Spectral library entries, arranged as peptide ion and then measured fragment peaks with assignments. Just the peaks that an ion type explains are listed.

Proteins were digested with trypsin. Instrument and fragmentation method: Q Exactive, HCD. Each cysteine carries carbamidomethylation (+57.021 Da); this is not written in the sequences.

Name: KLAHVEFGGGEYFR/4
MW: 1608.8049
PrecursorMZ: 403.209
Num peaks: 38
120.081 100 imm(F)
136.076 88 imm(Y)
158.093 13 y1-NH3
159.077 11 GE-CO internal
175.119 59 y1
177.102 3 FG-CO internal
181.109 3 AH-CO internal
187.072 10 GE internal
201.123 3 VE-CO internal
205.098 6 FG internal
209.104 12 AH internal
209.139 4 HV-CO internal
229.119 4 VE internal
237.135 6 HV internal
243.129 3 y3^2+
262.119 3 FGG internal
283.144 12 YF-CO internal
305.161 18 y2-NH3
308.171 7 AHV internal
311.139 3 YF internal
322.187 86 y2
331.188 3 b6-NH3^2+
339.700 7 b6^2+
413.234 3 b7^2+
421.255 3 LAHV internal
433.259 7 b4-NH3
437.213 4 AHVE internal
441.746 6 b8^2+
450.283 15 b4
468.222 3 y3-NH3
470.256 5 b9^2+
485.251 64 y3
521.355 3 a5
549.353 5 b5
596.283 18 y4-H2O
614.294 4 y4
678.395 7 b6
996.523 4 b10
Confidence: 99%

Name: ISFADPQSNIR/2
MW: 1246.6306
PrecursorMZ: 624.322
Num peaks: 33
120.081 66 imm(F)
158.092 2 y1-NH3
173.129 9 a2
175.119 10 y1
183.113 5 b2-H2O
191.118 8 FA-CO internal
201.123 11 b2
207.113 16 SF-CO internal
219.113 5 FA internal
226.119 3 PQ internal
235.108 9 SF internal
271.177 2 y2-NH3
288.204 2 y2
306.145 3 SFA internal
330.181 11 b3-H2O
334.140 9 FAD internal
348.193 2 b3
357.698 9 y6^2+
402.247 2 y3
419.229 1 b4
421.172 4 SFAD internal
427.195 1 PQSN internal
489.282 7 y4
540.282 1 PQSNI internal
617.335 5 y5
696.383 2 y6-H2O
697.366 4 y6-NH3
714.390 100 y6
812.383 1 y7-NH3
829.416 12 y7
900.454 11 y8
1047.524 8 y9
1134.556 9 y10
Confidence: 99%